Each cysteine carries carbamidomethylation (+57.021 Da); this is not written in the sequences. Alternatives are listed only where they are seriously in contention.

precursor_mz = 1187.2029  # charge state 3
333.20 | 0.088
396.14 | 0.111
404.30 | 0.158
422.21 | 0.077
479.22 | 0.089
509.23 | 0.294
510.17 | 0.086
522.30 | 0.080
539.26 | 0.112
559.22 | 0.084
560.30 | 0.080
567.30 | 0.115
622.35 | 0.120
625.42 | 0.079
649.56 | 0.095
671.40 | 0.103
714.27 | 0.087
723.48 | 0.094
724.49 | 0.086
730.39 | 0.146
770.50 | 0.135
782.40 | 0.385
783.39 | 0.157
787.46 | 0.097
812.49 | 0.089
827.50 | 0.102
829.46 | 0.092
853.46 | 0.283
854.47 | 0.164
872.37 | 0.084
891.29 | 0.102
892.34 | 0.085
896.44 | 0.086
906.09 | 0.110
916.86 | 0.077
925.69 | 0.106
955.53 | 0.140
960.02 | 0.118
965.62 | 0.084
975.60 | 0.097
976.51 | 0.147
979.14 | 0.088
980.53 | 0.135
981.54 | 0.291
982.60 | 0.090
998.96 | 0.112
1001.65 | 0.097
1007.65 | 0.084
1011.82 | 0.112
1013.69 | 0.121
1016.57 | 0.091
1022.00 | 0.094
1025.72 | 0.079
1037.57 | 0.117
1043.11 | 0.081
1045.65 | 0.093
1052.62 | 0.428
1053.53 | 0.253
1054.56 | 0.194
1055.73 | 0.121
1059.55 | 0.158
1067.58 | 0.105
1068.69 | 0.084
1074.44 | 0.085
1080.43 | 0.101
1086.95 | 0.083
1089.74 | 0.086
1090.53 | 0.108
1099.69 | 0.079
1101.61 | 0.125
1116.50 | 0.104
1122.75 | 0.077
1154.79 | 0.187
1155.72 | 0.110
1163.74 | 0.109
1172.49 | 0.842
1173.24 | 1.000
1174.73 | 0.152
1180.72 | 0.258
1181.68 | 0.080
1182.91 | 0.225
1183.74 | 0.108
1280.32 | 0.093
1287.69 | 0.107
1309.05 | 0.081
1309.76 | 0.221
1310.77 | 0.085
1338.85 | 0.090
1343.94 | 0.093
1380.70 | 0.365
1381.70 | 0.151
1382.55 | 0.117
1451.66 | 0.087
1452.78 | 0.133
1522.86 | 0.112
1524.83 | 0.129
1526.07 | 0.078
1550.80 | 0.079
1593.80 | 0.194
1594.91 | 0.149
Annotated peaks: 1052.62 is y9, 782.40 is y6, 1380.70 is y12, 509.23 is y4, 981.54 is y8, 853.46 is y7, 1180.72 is y10, 1053.53 is y9 isotope, 1309.76 is y11, 1593.80 is y15, 854.47 is y7 isotope, 404.30 is b4 or y3-H2O, 783.39 is y6 isotope, 1381.70 is y12 isotope, 1594.91 is y15 isotope, 730.39 is b6, 955.53 is b9, 622.35 is y5, 1037.57 is b10-NH3, 567.30 is b5, 1522.86 is y14, 1090.53 is b22^2+, 787.46 is b7, 982.60 is y8 isotope, 1338.85 is y26^2+ or b13, 333.20 is b3, 1451.66 is y13, 510.17 is y4 isotope, 1310.77 is y11 isotope, 1025.72 is y19^2+, 422.21 is y3
Peptide call: NAM(ox)AYYGPAVVNADGEVDIAAAAEQAQACLSCRS
Estimated probability: 99%
Could also be: none
Modified residues: oxidation on M3
Theoretical neutral mass: 3558.5814 Da
Bonds covered: 19 of 33
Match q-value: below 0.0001
Measured neutral mass: 3558.587 Da
Residues the ladder does not order: N1-M3, A4-Y5, P8-A9, V10-G15, E16-I19, C32-S34

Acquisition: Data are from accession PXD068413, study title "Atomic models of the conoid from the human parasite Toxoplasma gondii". Origin (species): Toxoplasma gondii. The sample was digested using trypsin. Run on Orbitrap Eclipse. Fragment tolerance: 0.5 m/z.